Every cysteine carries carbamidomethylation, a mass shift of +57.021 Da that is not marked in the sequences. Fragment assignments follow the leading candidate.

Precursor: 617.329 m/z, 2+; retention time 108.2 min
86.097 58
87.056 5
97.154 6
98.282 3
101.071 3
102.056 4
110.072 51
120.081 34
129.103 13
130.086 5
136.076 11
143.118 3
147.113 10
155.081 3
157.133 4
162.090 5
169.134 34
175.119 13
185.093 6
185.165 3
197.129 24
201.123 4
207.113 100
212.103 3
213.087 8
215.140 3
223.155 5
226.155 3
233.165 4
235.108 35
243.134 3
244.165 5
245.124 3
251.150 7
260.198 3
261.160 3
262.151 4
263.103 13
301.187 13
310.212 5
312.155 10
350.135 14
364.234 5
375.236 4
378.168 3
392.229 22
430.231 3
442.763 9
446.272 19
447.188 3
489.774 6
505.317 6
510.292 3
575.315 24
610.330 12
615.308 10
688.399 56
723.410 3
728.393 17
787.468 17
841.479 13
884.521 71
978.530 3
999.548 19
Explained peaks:
y1 +R	175.119
y2 +S	262.151
y3 +L	375.236
y4 +A	446.272
y5 +E	575.315
y6 +L	688.399
y7 +V	787.468
y8 +P	884.521
y8(2+)	442.763
y9 +D	999.548
b2 +SF	235.108
b3 +D	350.135
b4 +P	447.188
y2-NH3	245.124
a2	207.113
internal PV-CO	169.134
internal DP-CO	185.093
internal PV	197.129
internal LS	201.123
internal DP	213.087
internal LE-CO	215.140
internal LE	243.134
internal FD	263.103
internal PVL	310.212
internal DPV	312.155
internal PVLEA	510.292
imm(L/I)	86.097
imm(E)	102.056
imm(F)	120.081
Proposed peptide: SFDPVLEALSR - 99%
PTMs: none
Matched intensity: 69%
Residues whose order the peaks leave open: S1-F2

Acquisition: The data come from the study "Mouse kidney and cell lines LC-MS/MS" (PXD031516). Taxonomy: Mus musculus. Sample details: genotype: wild type. Cleaved with trypsin. Note that fragmentation was by HCD.